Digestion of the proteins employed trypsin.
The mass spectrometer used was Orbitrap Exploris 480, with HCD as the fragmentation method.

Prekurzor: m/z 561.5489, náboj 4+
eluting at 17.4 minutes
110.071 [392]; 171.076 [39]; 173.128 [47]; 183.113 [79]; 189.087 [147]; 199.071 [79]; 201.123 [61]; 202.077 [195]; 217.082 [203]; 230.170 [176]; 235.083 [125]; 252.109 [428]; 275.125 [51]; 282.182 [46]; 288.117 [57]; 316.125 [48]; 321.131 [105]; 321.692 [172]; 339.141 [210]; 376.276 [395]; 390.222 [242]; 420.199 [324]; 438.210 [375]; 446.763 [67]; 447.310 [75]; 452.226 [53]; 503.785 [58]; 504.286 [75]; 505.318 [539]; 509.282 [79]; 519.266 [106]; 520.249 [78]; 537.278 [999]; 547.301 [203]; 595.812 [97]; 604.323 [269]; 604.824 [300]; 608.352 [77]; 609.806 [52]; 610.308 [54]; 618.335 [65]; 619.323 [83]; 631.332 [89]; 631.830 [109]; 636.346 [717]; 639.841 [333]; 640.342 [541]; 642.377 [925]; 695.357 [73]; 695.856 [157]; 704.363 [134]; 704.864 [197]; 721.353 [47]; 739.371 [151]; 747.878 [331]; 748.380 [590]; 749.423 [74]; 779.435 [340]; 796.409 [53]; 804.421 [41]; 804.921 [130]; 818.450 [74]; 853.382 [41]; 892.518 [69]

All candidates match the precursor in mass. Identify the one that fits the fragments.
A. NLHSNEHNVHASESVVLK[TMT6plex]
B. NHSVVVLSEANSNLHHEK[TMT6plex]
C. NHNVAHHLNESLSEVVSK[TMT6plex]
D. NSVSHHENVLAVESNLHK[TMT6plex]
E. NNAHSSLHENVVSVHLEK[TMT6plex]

B, which is NHSVVVLSEANSNLHHEK[TMT6plex]. Matched ions (b and y): 2 for A, 21 for B, 2 for C, 1 for D and 2 for E.

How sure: 0.99
Peak assignments: 376.28: y1; 505.32: y2; 642.38: y3; 321.69: y3^2+; 779.44: y4; 390.22: y4^2+; 892.52: y5; 446.76: y5^2+; 503.79: y6^2+; 547.30: y7^2+; 604.32: y8^2+; 639.84: y9^2+; 704.36: y10^2+; 747.88: y11^2+; 804.42: y12^2+; 252.11: b2; 339.14: b3; 438.21: b4; 537.28: b5; 636.35: b6; 749.42: b7; 595.81: y8-NH3^2+; 631.33: y9-NH3^2+; 695.36: y10-H2O^2+; 739.37: y11-NH3^2+; 235.08: b2-NH3; 321.13: b3-H2O; 420.20: b4-H2O; 519.27: b5-H2O; 520.25: b5-NH3; 618.34: b6-H2O; 818.45: b8-H2O; 610.31: b12-H2O^2+; 509.28: a5; 608.35: a6; 173.13: LS-CO internal; 183.11: LS-H2O internal; 189.09: SE-CO internal; 199.07: SE-H2O internal; 201.12: LS internal; 217.08: SE internal; 275.13: HH internal; 288.12: SEA internal; 316.13: NSN internal; 452.23: SNLH internal; 110.07: imm. H; 230.17: cleaved tag; 604.82: y8^2+ isotope; 631.83: y9-NH3^2+ isotope; 704.86: y10^2+ isotope; 748.38: y11^2+ isotope